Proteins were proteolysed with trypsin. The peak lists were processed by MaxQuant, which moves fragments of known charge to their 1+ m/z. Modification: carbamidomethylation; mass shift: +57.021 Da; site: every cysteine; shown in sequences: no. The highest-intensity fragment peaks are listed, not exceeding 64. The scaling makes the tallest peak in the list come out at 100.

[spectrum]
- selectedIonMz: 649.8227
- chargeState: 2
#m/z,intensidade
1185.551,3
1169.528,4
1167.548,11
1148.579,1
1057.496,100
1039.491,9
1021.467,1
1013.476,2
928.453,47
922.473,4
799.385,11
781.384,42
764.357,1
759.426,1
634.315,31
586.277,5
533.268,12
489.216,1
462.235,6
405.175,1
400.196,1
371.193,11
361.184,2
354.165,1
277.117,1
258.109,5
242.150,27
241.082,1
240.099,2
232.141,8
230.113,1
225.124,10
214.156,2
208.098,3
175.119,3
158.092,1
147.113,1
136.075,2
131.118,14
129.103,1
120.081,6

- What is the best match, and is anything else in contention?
  LQEFFTATEGR 0.99

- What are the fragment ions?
  175.119 y1
232.141 y2
361.184 y3
462.235 y4
533.268 y5
634.315 y6
781.384 y7
928.453 y8
1057.496 y9
1185.551 y10
242.150 b2
371.193 b3
158.092 y1-NH3
764.357 y7-NH3
1039.491 y9-H2O
1167.548 y10-H2O
225.124 b2-NH3
354.165 b3-NH3
214.156 a2
230.113 int QE-CO
240.099 int QE-H2O
258.109 int QE
277.117 int EF
405.175 int QEF
120.081 immonium F